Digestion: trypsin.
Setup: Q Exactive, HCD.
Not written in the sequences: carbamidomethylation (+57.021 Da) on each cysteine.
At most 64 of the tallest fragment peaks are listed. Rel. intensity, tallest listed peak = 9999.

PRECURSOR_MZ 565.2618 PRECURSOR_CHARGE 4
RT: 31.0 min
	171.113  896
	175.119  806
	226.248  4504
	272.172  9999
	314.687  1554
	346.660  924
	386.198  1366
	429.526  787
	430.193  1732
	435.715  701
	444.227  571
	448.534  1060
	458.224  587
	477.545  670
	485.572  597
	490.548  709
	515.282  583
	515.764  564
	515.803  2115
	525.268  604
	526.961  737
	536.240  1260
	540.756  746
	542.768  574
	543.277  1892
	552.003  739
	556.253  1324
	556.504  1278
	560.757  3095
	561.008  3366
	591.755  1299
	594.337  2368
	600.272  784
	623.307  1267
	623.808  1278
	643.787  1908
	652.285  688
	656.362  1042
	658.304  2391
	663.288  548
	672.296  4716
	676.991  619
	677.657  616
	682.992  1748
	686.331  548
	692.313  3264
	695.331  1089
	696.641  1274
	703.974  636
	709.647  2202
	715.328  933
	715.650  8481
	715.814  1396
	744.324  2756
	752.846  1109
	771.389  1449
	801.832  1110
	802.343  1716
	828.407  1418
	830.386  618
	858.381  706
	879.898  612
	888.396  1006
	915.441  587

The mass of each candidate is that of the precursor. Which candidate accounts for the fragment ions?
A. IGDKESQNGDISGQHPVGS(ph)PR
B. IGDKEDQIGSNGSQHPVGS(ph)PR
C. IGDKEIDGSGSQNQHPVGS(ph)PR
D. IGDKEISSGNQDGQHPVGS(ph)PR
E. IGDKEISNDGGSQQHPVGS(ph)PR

Candidate C.

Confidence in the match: 99%
Peak identities:
  175.119 y1
  272.172 y2
  692.313 y6
  346.660 y6++
  536.240 y9++
  600.272 y10++
  643.787 y11++
  429.526 y11+++
  672.296 y12++
  448.534 y12+++
  715.814 y13++
  477.545 y13+++
  744.324 y14++
  801.832 y15++
  858.381 y16++
  658.304 y18+++
  696.641 y19+++
  715.650 y20+++
  171.113 b2
  543.277 b5
  656.362 b6
  771.389 b7
  386.198 b7++
  828.407 b8
  915.441 b9
  458.224 b9++
  715.328 b14++
  594.337 y6-H3PO4
  591.755 y10-NH3++
  623.307 y12-H3PO4++
  663.288 y12-H2O++
  695.331 y14-H3PO4++
  752.846 y15-H3PO4++
  525.268 b5-H2O
  515.282 a5
  560.757 precursor-H2O++++
  561.008 precursor-NH3++++
  430.193 internal-GDKE
  623.808 y12-H3PO4++ isotope